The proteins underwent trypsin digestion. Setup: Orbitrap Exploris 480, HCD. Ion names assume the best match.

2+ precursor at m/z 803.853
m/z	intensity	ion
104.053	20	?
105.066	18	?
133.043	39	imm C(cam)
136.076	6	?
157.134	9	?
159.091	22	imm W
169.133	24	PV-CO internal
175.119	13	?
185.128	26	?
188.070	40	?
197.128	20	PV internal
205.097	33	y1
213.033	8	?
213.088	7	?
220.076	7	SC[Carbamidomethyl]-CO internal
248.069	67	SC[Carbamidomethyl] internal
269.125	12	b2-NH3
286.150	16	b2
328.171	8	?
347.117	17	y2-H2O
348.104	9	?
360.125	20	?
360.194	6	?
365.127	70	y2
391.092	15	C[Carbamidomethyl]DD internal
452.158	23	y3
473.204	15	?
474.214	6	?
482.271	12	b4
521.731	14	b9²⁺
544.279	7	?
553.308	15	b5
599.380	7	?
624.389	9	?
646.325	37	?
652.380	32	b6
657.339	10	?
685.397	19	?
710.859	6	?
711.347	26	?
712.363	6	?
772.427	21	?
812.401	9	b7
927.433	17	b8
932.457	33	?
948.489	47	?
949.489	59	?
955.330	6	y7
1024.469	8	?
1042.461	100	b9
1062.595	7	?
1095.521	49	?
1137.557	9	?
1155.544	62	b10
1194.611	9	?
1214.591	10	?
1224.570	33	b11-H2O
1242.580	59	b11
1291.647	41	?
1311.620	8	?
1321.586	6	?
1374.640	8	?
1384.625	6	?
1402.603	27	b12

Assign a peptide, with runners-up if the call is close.
* ERPVAVC[Carbamidomethyl]DDISC[Carbamidomethyl]W	0.99

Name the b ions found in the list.
b2, b4, b5, b6, b7, b8, b9, b10, b11 and b12.

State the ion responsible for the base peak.
The identity of the m/z 1042.461 peak is b9: the first 9 residues (ERPVAVCDD), charge 1+.